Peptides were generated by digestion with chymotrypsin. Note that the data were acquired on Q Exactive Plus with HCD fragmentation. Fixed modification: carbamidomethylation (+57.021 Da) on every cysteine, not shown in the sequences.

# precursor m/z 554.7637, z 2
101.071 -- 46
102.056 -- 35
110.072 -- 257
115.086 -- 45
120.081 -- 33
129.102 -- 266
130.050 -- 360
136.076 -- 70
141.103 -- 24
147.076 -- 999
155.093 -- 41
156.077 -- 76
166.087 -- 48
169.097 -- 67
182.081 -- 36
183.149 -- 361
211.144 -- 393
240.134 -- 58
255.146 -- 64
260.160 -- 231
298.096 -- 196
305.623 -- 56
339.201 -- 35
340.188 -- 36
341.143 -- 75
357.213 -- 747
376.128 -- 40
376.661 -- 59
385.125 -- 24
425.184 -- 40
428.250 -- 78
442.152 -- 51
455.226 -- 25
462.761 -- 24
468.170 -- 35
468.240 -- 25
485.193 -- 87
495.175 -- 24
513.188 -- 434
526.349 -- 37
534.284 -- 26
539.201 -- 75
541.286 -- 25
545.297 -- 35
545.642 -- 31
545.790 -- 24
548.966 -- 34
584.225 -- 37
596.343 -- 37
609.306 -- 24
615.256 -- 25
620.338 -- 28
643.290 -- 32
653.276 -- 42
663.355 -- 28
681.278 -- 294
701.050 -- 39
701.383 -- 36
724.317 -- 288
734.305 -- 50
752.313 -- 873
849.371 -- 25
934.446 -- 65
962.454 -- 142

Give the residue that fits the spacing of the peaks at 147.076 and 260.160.
For a gap of 113.084, the match is leucine or isoleucine (L/I), with residue mass 113.084.

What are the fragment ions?
y1 147.08
y2 260.16
y3 357.21
y4 428.25
y6 596.34
b2 298.10
b3 385.13
b4 442.15
b5 513.19
b6 2+ 305.62
b7 681.28
b7 2+ 341.14
b8 752.31
b8 2+ 376.66
b9 849.37
b9 2+ 425.18
b10 962.45
y1-NH3 130.05
y3-H2O 339.20
y3-NH3 340.19
b5-H2O 495.18
b8-H2O 734.31
a5 485.19
a8 724.32
internal AP-CO 141.10
internal AP 169.10
internal PL-CO 183.15
internal PL 211.14
internal APA 240.13
internal CSGA 376.13
Q immonium 101.07
H immonium 110.07

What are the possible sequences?
HCSGAPAAPLQ
Probability: 99%

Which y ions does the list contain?
y1, y2, y3, y4 and y6.